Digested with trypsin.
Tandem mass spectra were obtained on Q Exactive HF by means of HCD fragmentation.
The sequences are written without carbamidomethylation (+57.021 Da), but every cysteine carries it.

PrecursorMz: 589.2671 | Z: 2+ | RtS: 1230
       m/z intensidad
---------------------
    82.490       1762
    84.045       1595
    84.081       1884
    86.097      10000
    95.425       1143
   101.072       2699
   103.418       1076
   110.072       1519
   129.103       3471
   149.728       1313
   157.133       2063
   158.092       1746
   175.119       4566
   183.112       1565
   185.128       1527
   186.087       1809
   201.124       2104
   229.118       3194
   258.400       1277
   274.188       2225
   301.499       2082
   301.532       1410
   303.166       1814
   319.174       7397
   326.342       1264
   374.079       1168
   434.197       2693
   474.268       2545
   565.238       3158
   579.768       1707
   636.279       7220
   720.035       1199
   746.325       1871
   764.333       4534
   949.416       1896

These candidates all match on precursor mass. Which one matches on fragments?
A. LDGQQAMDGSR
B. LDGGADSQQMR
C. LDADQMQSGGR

Answer: A (LDGQQAMDGSR).

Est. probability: 0.99
Peak labels:
m/z 84.045: immonium Q-NH3
m/z 86.097: immonium L/I
m/z 101.072: immonium Q
m/z 158.092: y1-NH3+
m/z 175.119: y1+
m/z 186.087: GQ internal
m/z 201.124: a2+
m/z 229.118: b2+
m/z 319.174: y3+
m/z 434.197: y4+
m/z 565.238: y5+
m/z 636.279: y6+
m/z 746.325: y7-H2O+
m/z 764.333: y7+
m/z 949.416: y9+